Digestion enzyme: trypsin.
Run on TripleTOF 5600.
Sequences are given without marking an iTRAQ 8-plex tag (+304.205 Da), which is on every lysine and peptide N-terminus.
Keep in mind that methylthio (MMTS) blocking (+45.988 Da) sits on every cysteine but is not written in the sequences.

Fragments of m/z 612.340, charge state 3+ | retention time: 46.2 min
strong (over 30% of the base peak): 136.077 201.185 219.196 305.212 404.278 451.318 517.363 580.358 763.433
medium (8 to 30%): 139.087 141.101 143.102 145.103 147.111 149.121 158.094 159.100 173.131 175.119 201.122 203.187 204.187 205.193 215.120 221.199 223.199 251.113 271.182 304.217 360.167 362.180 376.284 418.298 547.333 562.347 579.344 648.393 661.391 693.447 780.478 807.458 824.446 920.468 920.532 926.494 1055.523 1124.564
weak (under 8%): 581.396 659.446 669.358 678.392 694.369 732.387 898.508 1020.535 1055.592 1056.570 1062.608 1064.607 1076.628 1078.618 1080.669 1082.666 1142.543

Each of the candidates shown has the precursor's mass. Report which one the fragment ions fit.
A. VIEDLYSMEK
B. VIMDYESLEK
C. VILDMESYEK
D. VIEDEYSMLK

Answer: B
How many b and y ions match? 4 for A, 10 for B, 4 for C and 3 for D.

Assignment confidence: very high
Explained peaks:
mz,ion
404.278,b(1)
763.433,b(4)
136.077,imm. Y
451.318,y(1)
517.363,b(2)
580.358,y(2)
305.212,cleaved tag
562.347,y(2)-H2O
780.478,y(4)
693.447,y(3)
376.284,a(1)
648.393,b(3)
926.494,b(5)
1124.564,b(7)-H2O
1055.523,b(6)
201.122,internal SL